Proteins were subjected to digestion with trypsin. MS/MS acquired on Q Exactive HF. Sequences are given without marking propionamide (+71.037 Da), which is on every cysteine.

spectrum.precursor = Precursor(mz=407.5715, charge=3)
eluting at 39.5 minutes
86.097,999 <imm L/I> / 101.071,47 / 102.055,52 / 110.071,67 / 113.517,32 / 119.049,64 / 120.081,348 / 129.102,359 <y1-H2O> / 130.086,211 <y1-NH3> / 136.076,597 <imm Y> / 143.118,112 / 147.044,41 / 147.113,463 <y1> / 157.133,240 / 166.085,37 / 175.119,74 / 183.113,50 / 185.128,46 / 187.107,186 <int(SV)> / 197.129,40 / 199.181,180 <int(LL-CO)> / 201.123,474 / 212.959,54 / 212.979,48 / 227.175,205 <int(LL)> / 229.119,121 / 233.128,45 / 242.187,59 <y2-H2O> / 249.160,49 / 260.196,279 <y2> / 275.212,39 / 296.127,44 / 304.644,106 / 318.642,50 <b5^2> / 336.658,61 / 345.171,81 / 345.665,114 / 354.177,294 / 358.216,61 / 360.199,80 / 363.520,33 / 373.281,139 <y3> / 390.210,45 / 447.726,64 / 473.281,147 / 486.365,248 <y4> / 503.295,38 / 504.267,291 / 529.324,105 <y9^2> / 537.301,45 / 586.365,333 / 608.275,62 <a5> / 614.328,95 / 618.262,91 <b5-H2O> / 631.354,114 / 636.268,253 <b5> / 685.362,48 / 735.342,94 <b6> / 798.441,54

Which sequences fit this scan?
YDRNSVLLIK (prob. 99%)